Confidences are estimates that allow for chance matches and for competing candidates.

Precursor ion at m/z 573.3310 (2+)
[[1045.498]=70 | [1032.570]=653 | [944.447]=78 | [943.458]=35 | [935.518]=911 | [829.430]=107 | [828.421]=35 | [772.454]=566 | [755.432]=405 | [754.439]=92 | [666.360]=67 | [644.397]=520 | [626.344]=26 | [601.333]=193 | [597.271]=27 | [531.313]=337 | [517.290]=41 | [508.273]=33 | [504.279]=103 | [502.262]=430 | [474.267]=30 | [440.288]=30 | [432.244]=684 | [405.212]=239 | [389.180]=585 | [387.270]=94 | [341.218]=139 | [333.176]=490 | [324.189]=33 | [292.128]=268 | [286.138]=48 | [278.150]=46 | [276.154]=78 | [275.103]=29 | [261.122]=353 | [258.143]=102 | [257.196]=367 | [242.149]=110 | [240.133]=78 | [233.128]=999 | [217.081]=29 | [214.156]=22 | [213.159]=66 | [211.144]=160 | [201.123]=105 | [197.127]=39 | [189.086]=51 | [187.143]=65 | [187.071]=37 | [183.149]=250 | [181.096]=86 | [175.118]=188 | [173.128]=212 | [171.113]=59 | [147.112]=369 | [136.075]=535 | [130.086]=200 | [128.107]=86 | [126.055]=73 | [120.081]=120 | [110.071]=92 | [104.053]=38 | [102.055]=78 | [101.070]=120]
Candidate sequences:
1) IPYQLVVGEK, probability 99%
Modified residues: none; Precursor error: -1.5 ppm; Backbone bonds with an ion: 9 of 9; Stretches of unproven order: none
Fragment matches:
233.128	int(PY-CO)
935.518	y8
432.244	y4
1032.570	y9
389.180	int(PYQ)
772.454	y7
136.075	Imm-Y
644.397	y6
333.176	y3
502.262	b4
755.432	y7-NH3
147.112	y1
261.122	int(PY)
531.313	y5
292.128	int(YQ)
183.149	a2
405.212	int(YQL)
130.086	y1-NH3
601.333	int(PYQLV)
211.144	b2
341.218	int(QLV)
101.070	Imm-Q
242.149	int(QL)
504.279	int(YQLV)
258.143	y2-H2O
754.439	y7-H2O
276.154	y2
102.055	Imm-E
213.159	int(LV)
286.138	int(VGE)
187.071	int(GE)
508.273	y9-NH3²⁺
440.288	int(QLVV)
474.267	a4
214.156	int(QL-CO)

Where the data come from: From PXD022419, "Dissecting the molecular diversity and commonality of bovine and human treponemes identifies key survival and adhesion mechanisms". Recorded for this sample: material: cell pellet. The sample was digested using trypsin. Tandem mass spectra were obtained on Q Exactive.